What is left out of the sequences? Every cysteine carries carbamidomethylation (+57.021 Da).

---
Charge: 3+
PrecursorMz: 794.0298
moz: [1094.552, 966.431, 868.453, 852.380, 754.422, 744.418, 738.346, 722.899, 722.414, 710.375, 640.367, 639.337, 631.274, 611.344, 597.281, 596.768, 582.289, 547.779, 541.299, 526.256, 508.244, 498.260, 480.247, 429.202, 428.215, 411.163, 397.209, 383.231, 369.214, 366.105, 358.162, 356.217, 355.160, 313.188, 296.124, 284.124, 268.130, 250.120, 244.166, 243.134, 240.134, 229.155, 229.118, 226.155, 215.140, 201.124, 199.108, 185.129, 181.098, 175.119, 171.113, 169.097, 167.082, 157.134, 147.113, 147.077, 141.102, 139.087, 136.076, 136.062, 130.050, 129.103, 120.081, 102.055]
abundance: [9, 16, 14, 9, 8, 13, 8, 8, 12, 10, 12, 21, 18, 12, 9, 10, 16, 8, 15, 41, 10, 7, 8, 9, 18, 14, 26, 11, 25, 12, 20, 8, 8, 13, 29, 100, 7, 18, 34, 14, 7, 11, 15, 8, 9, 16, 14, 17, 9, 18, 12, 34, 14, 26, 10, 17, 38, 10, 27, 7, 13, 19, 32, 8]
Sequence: IAPADIELPTS[Phospho]PENNVLDS[Phospho]PK
How sure: strong
Next best: IAPADIELPT[Phospho]SPENNVLDS[Phospho]PK (very weak)
Modifications: phosphorylation on S11 and phosphorylation on S19; Monoisotopic mass: 2379.0648 Da; Cleavages seen: 9 of 20; Neutral mass: 2379.068 Da
Marked peaks (top candidate): 284.124 int(PAD), 526.256 int(PADIE), 244.166 y2+, 157.134 a2+, 397.209 int(PADI), 639.337 int(PADIEL), 358.162 int(DIE), 129.103 y1-H2O+, 631.274 y11-H3PO4++, 428.215 y4-H3PO4+, 185.129 b2+, 966.431 y8+, 541.299 y5-H3PO4+, 411.163 y3+, 868.453 y8-H3PO4+, 313.188 y3-H3PO4+, 366.105 int(PTS[Phospho]), 640.367 y6-H3PO4+, 147.113 y1+, 596.768 y10++, 710.375 b7+, 429.202 int(ADIE), 1094.552 y10-H3PO4+, 852.380 y7+, 547.779 y10-H3PO4++, 738.346 y6+, 355.160 int(APAD), 226.155 y2-H2O+, 356.217 int(IEL), 102.055 imm. E, 240.134 int(APA)

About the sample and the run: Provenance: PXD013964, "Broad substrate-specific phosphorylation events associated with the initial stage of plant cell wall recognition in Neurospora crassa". The sample was prepared from Neurospora crassa. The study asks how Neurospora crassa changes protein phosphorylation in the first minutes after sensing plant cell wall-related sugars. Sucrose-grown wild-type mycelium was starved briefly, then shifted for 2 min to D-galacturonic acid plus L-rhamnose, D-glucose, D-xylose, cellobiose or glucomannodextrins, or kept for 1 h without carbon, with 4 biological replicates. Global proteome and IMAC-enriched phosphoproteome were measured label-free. Sample details: strain: FGSC 2489; genotype: wild type; medium: Vogel's salts, pre-grown on 2% sucrose; treatment: D-glucose; dose: 2 mM; time: 2 minute; extract: IMAC phosphopeptide enrichment. For these measurements the instrument was Q Exactive.